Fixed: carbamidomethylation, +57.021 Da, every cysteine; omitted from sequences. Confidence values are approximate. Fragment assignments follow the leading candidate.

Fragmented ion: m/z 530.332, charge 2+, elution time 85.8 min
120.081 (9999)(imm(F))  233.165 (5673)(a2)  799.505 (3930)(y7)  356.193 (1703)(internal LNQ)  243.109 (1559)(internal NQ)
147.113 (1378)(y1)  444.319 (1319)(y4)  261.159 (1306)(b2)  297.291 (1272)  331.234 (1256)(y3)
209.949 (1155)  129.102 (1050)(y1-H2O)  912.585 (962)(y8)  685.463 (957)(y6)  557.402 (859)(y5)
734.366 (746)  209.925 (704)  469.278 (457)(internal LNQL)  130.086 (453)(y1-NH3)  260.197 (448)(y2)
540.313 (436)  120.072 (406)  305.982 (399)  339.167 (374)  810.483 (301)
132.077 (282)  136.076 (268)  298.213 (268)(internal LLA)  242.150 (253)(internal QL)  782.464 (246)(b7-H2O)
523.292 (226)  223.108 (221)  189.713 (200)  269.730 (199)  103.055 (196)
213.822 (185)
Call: FLNQLLALK
Assignment confidence: 99%
Modifications: none
Calculated monoisotopic mass: 1058.6488 Da
Share of listed intensity explained: 82%
Backbone bonds with an ion: 8 of 8
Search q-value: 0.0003
Stretches of unproven order: none

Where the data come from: This one is from Clostridioides difficile 630. Enzymatic digestion was performed using trypsin. Spectra were recorded on Q Exactive HF using HCD fragmentation.